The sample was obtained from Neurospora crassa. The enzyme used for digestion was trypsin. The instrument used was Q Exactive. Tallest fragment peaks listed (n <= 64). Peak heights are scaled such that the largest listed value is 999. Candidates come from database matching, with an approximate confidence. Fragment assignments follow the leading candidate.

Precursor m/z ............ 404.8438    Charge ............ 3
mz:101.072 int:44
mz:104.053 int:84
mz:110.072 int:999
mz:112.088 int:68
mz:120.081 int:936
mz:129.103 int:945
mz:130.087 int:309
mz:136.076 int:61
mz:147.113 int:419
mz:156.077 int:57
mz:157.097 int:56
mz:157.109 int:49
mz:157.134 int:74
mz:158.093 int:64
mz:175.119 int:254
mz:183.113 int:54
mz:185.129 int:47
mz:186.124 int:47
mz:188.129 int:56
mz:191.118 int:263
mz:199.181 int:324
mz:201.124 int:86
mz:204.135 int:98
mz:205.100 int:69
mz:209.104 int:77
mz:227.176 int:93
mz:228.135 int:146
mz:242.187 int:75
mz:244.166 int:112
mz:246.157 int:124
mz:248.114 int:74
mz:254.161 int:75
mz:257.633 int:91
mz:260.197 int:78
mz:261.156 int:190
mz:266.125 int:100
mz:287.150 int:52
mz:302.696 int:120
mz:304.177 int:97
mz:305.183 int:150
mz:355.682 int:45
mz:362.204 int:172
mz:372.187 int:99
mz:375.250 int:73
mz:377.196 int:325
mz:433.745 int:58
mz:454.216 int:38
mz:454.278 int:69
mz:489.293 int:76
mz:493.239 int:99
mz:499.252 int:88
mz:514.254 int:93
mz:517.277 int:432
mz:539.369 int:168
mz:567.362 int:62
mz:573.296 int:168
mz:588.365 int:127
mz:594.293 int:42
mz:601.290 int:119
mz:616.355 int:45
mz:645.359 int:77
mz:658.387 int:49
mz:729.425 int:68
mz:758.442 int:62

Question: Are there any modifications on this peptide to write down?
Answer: Yes. Reportable: phosphorylation on S4.

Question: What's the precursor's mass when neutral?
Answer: Neutral mass: 1211.510 Da; formula: (m/z − 1.00728) × 3.

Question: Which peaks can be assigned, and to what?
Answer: 175.119: y1 +R; 246.157: y2 +A; 377.196: y3 +M; 514.254: y4 +H; 257.633: y4++; 254.161: b2 +RP; 157.109: y1-H2O; 158.093: y1-NH3; 601.290: b5-H3PO4; 372.187: p-H3PO4+++; 104.053: imm M; 110.072: imm H; 112.088: imm R-NH3; 120.081: imm F

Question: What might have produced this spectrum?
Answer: RPMS[Phospho]FHMAR
Assignment confidence: high
Other contenders: none

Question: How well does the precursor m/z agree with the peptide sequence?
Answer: That is an error of +0.2 ppm, since the calculated m/z is 404.8437.

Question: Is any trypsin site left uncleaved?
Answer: None were missed.

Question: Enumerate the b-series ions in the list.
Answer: b2.